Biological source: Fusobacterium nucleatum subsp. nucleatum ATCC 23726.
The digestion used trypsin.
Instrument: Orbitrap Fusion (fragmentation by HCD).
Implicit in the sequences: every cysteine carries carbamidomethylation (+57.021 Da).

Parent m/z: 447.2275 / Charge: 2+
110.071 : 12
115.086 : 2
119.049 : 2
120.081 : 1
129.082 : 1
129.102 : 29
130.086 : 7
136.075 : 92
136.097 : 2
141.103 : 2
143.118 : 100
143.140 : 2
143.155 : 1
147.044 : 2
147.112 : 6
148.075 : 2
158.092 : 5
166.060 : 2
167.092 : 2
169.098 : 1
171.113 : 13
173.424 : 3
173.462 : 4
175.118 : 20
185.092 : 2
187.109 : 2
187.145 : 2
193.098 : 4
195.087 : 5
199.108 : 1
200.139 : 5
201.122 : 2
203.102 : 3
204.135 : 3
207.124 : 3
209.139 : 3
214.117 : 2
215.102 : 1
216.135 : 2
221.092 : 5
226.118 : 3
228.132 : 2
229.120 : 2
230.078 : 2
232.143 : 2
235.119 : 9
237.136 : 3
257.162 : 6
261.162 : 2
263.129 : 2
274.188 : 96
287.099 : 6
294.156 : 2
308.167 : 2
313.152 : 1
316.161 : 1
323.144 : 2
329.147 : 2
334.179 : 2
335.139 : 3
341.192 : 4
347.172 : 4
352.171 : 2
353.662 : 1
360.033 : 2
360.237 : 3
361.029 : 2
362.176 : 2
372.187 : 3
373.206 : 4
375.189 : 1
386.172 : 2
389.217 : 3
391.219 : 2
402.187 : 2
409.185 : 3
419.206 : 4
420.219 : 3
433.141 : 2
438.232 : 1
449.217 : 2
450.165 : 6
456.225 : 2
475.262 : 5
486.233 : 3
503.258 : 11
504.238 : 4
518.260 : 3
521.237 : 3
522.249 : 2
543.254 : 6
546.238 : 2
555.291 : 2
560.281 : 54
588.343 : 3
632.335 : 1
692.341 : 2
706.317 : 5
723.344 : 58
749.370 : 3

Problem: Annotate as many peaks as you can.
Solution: 175.118 is y1; 274.188 is y2; 389.217 is y3; 503.258 is y4; 560.281 is y5; 723.344 is y6; 362.176 is y6^2+; 171.113 is b2; 334.179 is b3; 158.092 is y1-NH3; 257.162 is y2-NH3; 372.187 is y3-NH3; 486.233 is y4-NH3; 543.254 is y5-NH3; 706.317 is y6-NH3; 353.662 is y6-NH3^2+; 143.118 is a2; 187.109 is int DV-CO; 193.098 is int YG-CO; 215.102 is int DV; 221.092 is int YG; 230.078 is int ND; 287.099 is int GND; 329.147 is int NDV; 335.139 is int YGN; 450.165 is int YGND; 136.075 is imm Y

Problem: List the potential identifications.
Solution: GIYGNDVR (confident)